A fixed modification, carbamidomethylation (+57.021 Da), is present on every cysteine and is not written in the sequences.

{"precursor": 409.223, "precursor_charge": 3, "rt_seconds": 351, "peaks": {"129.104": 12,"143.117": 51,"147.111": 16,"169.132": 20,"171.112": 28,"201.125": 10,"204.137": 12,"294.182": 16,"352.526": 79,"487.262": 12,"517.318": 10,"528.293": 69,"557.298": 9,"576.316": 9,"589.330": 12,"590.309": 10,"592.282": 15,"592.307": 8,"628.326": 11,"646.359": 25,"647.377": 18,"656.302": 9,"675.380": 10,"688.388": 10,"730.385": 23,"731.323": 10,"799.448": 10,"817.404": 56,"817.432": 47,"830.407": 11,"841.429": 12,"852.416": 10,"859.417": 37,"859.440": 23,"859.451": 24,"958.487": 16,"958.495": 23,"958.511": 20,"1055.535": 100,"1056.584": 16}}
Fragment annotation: 147.111 y1 +K; 204.137 y2 +G; 730.385 y7; 859.417 y8 +E; 958.495 y9 +V; 1055.535 y10 +P; 171.112 b2 +GL; 841.429 y8-H2O; 576.316 y11-NH3 2+; 143.117 a2
Best hit: GLPVESRPGEGK, 98%
Modifications: none; Formula: C52H88N16O18; Matched intensity: 34%; Source protein: COX6C domain-containing protein (A0A0K0EPM2); Protein positions: 82-93; Protein's organism: Strongyloides stercoralis; Precursor neutral mass: 1224.647 Da; Order not shown by the fragments: G1-L2, S6-E10

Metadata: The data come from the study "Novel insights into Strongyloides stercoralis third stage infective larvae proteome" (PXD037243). Organism of origin: Strongyloides stercoralis. The study characterises the proteome of Strongyloides stercoralis infective third-stage larvae (iL3) cultured from the stool of an infected person. Identified proteins were annotated by GO and InterPro terms and screened for low homology and predicted B-cell epitopes to propose serodiagnostic candidates. There is no comparison between conditions. Proteolytic enzyme: trypsin. The mass spectrometer was TripleTOF 5600.